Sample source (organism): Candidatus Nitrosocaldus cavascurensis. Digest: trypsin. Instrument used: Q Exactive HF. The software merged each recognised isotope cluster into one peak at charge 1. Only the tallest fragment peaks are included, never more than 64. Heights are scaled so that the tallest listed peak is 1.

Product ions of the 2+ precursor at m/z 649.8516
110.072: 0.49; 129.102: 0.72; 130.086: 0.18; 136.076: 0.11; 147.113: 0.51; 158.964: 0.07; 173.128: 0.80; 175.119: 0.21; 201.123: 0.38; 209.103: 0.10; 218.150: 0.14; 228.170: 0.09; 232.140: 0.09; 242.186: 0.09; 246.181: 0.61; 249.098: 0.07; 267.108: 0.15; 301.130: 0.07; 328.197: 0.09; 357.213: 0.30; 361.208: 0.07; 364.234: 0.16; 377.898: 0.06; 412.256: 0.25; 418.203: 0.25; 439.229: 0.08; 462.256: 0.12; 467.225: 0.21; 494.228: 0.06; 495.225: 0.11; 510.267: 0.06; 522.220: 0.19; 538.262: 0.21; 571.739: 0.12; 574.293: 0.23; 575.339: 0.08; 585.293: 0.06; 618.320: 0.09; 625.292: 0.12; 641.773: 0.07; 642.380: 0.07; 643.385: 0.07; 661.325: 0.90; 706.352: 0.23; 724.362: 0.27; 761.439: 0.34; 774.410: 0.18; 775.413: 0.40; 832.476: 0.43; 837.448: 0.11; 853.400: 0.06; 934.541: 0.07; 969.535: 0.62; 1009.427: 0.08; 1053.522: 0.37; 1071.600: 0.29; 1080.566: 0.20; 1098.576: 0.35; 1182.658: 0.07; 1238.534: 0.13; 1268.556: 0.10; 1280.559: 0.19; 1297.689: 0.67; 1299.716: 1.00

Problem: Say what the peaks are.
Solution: 147.113 y1 +K, 246.181 y2 +V, 361.208 y3 +D, 462.256 y4 +T, 575.339 y5 +I, 761.439 y7 +SV, 832.476 y8 +A, 969.535 y9 +H, 1098.576 y10 +E, 201.123 b2 +SI, 467.225 b4 +EH, 538.262 b5 +A, 625.292 b6 +S, 724.362 b7 +V, 837.448 b8 +I, 1053.522 b10 +TD, 129.102 y1-H2O, 130.086 y1-NH3, 228.170 y2-H2O, 1080.566 y10-H2O, 706.352 b7-H2O, 173.128 a2, 439.229 a4, 510.267 a5, 209.103 int(HA), 249.098 int(EH-H2O), 267.108 int(EH), 110.072 imm H

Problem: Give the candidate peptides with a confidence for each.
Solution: SIEHASVITDVK
Probability correct: 0.99

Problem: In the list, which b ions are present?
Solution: b2, b4, b5, b6, b7, b8 and b10.

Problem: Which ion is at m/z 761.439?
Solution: That peak, m/z 761.439, is y7: the last 7 residues (SVITDVK), charge 1+.

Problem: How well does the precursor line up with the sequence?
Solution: The deviation from the calculated m/z of 649.8512 is +0.7 ppm.

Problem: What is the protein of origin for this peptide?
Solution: Zinc-ribbon domain-containing protein (NCAV_1500, A0A2K5ASN7), residues 257 to 268.